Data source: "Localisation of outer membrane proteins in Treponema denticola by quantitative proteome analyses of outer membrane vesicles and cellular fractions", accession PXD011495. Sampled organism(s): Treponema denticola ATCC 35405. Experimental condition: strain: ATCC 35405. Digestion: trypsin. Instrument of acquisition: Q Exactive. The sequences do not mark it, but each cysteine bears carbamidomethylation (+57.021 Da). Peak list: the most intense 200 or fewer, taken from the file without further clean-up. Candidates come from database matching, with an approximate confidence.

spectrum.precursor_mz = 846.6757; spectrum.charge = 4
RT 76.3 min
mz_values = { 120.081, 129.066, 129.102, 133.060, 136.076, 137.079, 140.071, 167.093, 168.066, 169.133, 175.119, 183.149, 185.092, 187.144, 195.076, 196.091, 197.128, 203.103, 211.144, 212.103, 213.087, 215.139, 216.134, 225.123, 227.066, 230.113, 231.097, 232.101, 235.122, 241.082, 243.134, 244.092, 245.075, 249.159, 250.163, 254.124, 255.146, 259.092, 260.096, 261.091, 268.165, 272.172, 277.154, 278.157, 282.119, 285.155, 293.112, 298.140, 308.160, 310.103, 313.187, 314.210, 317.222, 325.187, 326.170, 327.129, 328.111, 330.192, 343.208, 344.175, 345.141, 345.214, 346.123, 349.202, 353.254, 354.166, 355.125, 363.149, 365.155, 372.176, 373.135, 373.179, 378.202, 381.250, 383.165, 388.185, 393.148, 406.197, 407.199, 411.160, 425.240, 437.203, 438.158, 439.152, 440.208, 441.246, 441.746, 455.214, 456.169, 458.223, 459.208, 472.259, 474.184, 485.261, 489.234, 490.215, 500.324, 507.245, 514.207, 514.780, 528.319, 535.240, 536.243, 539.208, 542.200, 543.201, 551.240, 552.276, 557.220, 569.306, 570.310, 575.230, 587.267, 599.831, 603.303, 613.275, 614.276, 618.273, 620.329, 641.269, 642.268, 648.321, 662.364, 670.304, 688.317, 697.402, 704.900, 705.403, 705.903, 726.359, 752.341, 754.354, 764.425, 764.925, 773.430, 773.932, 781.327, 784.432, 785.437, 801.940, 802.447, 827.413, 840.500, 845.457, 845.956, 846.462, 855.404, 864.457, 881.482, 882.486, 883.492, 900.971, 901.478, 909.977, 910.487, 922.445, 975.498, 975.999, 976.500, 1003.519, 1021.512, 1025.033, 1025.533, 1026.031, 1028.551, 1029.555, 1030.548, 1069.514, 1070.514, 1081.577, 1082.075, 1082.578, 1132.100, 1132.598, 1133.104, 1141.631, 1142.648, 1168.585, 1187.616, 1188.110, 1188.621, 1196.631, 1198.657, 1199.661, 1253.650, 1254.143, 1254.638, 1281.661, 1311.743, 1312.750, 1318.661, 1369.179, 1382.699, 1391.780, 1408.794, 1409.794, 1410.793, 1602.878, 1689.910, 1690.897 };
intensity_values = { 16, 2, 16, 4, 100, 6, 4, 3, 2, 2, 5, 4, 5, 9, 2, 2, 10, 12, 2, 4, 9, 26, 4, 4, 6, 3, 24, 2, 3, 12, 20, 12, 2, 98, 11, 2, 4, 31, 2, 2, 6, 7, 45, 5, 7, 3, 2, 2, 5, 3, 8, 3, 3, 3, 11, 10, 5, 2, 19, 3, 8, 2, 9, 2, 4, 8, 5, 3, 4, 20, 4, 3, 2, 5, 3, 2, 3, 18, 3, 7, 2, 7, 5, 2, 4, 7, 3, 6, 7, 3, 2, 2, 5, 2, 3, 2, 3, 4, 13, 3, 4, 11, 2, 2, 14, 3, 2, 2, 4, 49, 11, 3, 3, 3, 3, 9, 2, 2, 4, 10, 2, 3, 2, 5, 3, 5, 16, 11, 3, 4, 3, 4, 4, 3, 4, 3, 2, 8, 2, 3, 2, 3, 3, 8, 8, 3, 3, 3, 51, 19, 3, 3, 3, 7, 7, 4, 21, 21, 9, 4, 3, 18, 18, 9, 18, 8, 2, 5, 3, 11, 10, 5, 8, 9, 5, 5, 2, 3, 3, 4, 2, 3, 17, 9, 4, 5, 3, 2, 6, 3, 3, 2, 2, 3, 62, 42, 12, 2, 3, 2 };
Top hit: YLEELTEDQTLVMESGHPLGLFPSKPEAPR
Certainty: high
Share of listed intensity explained: 81%
Cleavages seen: 25 of 29
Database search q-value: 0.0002
Source protein: Urocanate hydratase (hutU, Q73JG9)
Protein positions: 147-176
Measured neutral mass: 3382.674 Da
Fragment annotation:
175.119 → y1
272.172 → y2
343.208 → y3
569.306 → y5
285.155 → y5(2+)
697.402 → y6
349.202 → y6(2+)
784.432 → y7
881.482 → y8
441.246 → y8(2+)
1028.551 → y9
514.780 → y9(2+)
1141.631 → y10
1198.657 → y11
599.831 → y11(2+)
1311.743 → y12
1408.794 → y13
704.900 → y13(2+)
773.430 → y14(2+)
1602.878 → y15
801.940 → y15(2+)
1689.910 → y16
909.977 → y17(2+)
975.498 → y18(2+)
1025.033 → y19(2+)
1081.577 → y20(2+)
1132.100 → y21(2+)
1253.650 → y23(2+)
277.154 → b2
406.197 → b3
535.240 → b4
648.321 → b5
255.146 → y2-NH3
552.276 → y5-NH3
864.457 → y8-NH3
764.425 → y14-H2O(2+)
900.971 → y17-H2O(2+)
1187.616 → y22-NH3(2+)
388.185 → b3-H2O
249.159 → a2
378.202 → a3
507.245 → a4
620.329 → a5
183.149 → internal PL-CO
185.092 → internal PS
187.144 → internal LT-CO
197.128 → internal LT-H2O
203.103 → internal TE-CO
211.144 → internal PL
212.103 → internal QT-H2O
213.087 → internal TE-H2O
215.139 → internal LT
216.134 → internal SK
225.123 → internal LE-H2O
227.066 → internal ED-H2O
230.113 → internal QT
231.097 → internal TE
241.082 → internal EE-H2O
243.134 → internal LE
244.092 → internal DQ
245.075 → internal ED
259.092 → internal EE
261.091 → internal ME
268.165 → internal PLG
282.119 → internal SGH
298.140 → internal PEA
313.187 → internal PSK
314.210 → internal TLV
327.129 → internal DQT-H2O
328.111 → internal TED-H2O
345.141 → internal DQT
346.123 → internal TED
354.166 → internal LEE-H2O
355.125 → internal EDQ-H2O
372.176 → internal LEE
373.135 → internal EDQ
381.250 → internal PLGL
411.160 → internal ESGH
458.223 → internal DQTL
459.208 → internal LTED
474.184 → internal TEDQ
485.261 → internal LEEL
528.319 → internal PLGLF
120.081 → immonium F
136.076 → immonium Y
137.079 → immonium Y+i
232.101 → internal TE+i
250.163 → a2+i
260.096 → internal EE+i
278.157 → b2+i
373.179 → internal LEE+i
407.199 → b3+i
441.746 → y8(2+)+i
536.243 → b4+i
570.310 → y5+i
705.403 → y13(2+)+i
705.903 → y13(2+)+2i
764.925 → y14-H2O(2+)+i
773.932 → y14(2+)+i
785.437 → y7+i
802.447 → y15(2+)+i
882.486 → y8+i
883.492 → y8+2i
901.478 → y17-H2O(2+)+i
910.487 → y17(2+)+i
975.999 → y18(2+)+i
976.500 → y18(2+)+2i
1025.533 → y19(2+)+i
1026.031 → y19(2+)+2i
1029.555 → y9+i
1082.075 → y20(2+)+i
1082.578 → y20(2+)+2i
1132.598 → y21(2+)+i
1133.104 → y21(2+)+2i
1188.110 → y22-NH3(2+)+i
1188.621 → y22-NH3(2+)+2i
1199.661 → y11+i
1254.143 → y23(2+)+i
1254.638 → y23(2+)+2i
1312.750 → y12+i
1409.794 → y13+i
1410.793 → y13+2i